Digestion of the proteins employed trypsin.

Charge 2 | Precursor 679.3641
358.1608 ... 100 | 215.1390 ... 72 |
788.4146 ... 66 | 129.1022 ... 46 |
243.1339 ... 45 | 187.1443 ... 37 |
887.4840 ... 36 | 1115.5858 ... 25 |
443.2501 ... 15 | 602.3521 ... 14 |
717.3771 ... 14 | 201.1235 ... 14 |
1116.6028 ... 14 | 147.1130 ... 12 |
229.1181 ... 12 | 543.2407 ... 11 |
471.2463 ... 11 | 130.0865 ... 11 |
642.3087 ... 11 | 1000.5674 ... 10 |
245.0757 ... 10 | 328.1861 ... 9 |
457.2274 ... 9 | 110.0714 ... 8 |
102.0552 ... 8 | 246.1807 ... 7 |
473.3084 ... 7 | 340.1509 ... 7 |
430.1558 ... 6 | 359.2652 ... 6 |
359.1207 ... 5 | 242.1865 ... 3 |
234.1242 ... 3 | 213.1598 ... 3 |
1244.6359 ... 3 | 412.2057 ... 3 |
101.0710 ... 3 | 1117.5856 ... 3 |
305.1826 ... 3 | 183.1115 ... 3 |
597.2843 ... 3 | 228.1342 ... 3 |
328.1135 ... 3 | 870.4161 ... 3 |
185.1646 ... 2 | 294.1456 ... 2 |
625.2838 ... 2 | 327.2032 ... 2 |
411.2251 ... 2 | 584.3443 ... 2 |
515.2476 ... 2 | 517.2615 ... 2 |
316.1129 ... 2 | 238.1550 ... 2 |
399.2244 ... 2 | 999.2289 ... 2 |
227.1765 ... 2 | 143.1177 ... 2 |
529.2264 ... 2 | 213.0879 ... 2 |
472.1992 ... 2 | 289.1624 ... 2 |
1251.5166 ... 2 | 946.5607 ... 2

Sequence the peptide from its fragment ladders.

Precursor at m/z 679.3641 and 2+, hence neutral mass 1356.714 Da.

From a start of water plus a proton (19.018), the y ions read from the C-terminal end:
y1 147.1130: +128.0952 = K
y2 246.1807: +99.0677 = V
y3 359.2652: +113.0845 = L/I
y4 473.3084: +114.0432 = N
y5 602.3521: +129.0437 = E
y6 717.3771: +115.0250 = D
y7 788.4146: +71.0375 = A
y8 887.4840: +99.0694 = V
y9 1000.5674: +113.0834 = L/I
y10 1115.5858: +115.0184 = D
y11 1244.6359: +129.0501 = E
From the end of the y ladder to the whole peptide (MH+): 113.09 = L/I

Series: b; read from: N-terminus; start: a proton (1.007):
b2 243.1339: +242.1266 = a mass that would fit E + L/I, or K + N
b3 358.1608: +115.0269 = D
b4 471.2463: +113.0855 = L/I

Peptide matched to the spectrum: LEDLVADENLVK, computed mass 1356.714 Da. These steps cannot tell L from I.

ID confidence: firm
Peak annotations: immonium E = 102.0552; y1-H2O = 129.1022; y1-NH3 = 130.0865; y1 = 147.1130; internal LV-CO = 185.1646; internal DL-CO = 201.1235; internal LV = 213.1598; a2 = 215.1390; internal NL = 228.1342; internal DL = 229.1181; b2 = 243.1339; internal ED = 245.0757; y2 = 246.1807; internal ADE = 316.1129; internal NLV = 327.2032; internal DLV = 328.1861; b3-H2O = 340.1509; b3 = 358.1608; internal DEN = 359.1207; y3 = 359.2652; internal DLVA = 399.2244; internal ADEN = 430.1558; a4 = 443.2501; internal EDLV = 457.2274; b4 = 471.2463; y4 = 473.3084; y5-H2O = 584.3443; y5 = 602.3521; y6 = 717.3771; y7 = 788.4146; y8 = 887.4840; y9 = 1000.5674; y10 = 1115.5858; y11 = 1244.6359